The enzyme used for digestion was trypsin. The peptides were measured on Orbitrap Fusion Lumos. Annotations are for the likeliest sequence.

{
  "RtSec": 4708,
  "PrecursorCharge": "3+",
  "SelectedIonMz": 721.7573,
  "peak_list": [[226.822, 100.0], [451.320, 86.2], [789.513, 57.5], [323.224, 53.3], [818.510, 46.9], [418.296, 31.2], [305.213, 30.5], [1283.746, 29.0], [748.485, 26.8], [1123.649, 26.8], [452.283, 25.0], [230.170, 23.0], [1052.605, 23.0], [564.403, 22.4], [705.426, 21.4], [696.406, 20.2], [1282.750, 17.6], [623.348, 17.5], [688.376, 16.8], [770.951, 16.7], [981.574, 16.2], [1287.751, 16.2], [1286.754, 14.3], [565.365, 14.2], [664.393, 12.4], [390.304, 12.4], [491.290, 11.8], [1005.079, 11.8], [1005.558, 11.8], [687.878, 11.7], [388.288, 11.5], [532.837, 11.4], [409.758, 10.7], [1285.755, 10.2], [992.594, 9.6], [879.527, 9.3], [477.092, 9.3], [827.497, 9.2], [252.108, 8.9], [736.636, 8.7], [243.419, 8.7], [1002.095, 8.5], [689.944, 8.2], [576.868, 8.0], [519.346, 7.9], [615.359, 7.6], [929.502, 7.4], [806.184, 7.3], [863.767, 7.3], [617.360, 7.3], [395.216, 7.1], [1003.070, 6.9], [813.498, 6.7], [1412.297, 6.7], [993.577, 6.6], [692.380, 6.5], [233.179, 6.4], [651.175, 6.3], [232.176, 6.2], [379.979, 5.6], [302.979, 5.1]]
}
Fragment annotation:
451.32 y1 +K[+304.2071]
564.40 y2 +L
789.51 y4 +PQ
452.28 y5(2+) +N
418.30 b1 +[+304.2071]-I
519.35 b2 +T
705.43 b3 +W
818.51 b4 +L
981.57 b5 +Y
1052.61 b6 +A
1123.65 b7 +A
687.88 b9(2+) +HN
390.30 a1
305.21 cleaved tag
688.38 b9(2+) M+1
Leading candidate: [+304.2071]-ITWLYAAHNPQLK[+304.2071] (very high, 99%)
Mods: a TMTpro tag on the N-terminus and a TMTpro tag on K13